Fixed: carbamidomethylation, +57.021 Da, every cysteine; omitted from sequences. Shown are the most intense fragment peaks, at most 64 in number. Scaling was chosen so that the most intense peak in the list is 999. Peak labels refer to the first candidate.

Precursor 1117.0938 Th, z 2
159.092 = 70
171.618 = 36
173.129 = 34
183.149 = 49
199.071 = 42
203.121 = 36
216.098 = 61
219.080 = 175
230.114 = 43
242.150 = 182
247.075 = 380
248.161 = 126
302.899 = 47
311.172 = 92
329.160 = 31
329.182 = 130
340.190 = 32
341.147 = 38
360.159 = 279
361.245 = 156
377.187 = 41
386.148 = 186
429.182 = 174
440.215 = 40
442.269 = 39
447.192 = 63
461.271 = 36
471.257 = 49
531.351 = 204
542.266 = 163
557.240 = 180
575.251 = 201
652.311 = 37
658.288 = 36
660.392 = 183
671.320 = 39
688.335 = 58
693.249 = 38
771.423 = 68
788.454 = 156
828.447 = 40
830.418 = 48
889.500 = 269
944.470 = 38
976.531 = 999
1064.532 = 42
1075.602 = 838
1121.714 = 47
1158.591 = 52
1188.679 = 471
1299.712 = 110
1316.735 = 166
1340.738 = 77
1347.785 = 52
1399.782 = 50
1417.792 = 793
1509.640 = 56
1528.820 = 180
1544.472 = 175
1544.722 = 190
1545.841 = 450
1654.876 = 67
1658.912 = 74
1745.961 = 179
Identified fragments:
* 976.531 = y9
* 1075.602 = y10
* 1417.792 = y13
* 1188.679 = y11
* 1545.841 = y14
* 247.075 = b2
* 360.159 = b3
* 889.500 = y8
* 531.351 = y5
* 575.251 = b5
* 660.392 = y6
* 242.150 = int. IQ
* 557.240 = b5-18
* 1528.820 = y14-17
* 1745.961 = y16
* 219.080 = a2
* 1316.735 = y12
* 361.245 = y3
* 788.454 = y7
* 329.182 = int. IQS
* 248.161 = y2
* 1299.712 = y12-17
* 311.172 = int. IQS-18
* 771.423 = y7-17
* 216.098 = int. QS
* 688.335 = b6
* 1158.591 = b10
* 1399.782 = y13-18
* 471.257 = int. LQTQ
* 230.114 = int. QT
* 442.269 = int. IQSL
Call: DMIQSLQTQIVSTQEGLLTK
How sure: 0.99
Also possible: none
Theoretical neutral mass: 2232.1671 Da | Precursor error: +2.6 ppm | Matched intensity: 77% | From protein: Uncharacterized protein (FUT82_04485, A0A0B7GW31)

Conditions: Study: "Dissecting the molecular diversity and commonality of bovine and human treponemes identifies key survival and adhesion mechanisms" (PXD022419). Sample conditions: organism: Treponema phagedenis; material: cell pellet. For digestion, trypsin was used. Spectra from Q Exactive.